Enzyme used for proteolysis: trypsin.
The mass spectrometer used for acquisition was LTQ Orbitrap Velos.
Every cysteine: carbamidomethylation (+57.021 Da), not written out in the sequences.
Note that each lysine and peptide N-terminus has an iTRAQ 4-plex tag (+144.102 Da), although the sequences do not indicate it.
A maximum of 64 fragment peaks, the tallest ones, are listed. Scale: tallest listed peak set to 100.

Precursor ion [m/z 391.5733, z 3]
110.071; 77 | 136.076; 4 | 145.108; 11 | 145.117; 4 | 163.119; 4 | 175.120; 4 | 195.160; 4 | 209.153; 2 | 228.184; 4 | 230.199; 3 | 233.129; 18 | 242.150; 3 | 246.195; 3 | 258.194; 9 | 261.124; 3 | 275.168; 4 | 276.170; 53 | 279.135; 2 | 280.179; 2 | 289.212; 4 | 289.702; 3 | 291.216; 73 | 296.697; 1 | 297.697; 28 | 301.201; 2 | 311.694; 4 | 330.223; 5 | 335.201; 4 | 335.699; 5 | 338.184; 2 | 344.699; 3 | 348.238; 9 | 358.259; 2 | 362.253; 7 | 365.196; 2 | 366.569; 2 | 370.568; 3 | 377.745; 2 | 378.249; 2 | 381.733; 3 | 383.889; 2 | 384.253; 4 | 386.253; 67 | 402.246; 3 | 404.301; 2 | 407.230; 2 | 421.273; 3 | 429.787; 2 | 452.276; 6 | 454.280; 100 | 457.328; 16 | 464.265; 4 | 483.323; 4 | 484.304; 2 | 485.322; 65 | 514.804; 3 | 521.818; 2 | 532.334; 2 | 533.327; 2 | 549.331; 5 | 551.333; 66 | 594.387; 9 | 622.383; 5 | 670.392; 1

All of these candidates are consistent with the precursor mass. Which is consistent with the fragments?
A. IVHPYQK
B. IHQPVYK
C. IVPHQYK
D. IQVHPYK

Option D, IQVHPYK. Ion types: b and y; matched: 2 for A, 3 for B, 3 for C and 10 for D.

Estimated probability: 98%
Peak assignments:
mz,ion
110.071,imm. H
136.076,imm. Y
145.108,tag ion
230.199,a1+
233.129,int. PY-CO
258.194,b1+
261.124,int. PY
276.170,y3++
291.216,y1+
311.694,b4++
344.699,y4++
358.259,a2+
365.196,int. QVH
386.253,b2+
454.280,y2+
457.328,a3+
485.322,b3+
533.327,y3-H2O+
551.333,y3+
594.387,a4+
622.383,b4+
670.392,y4-H2O+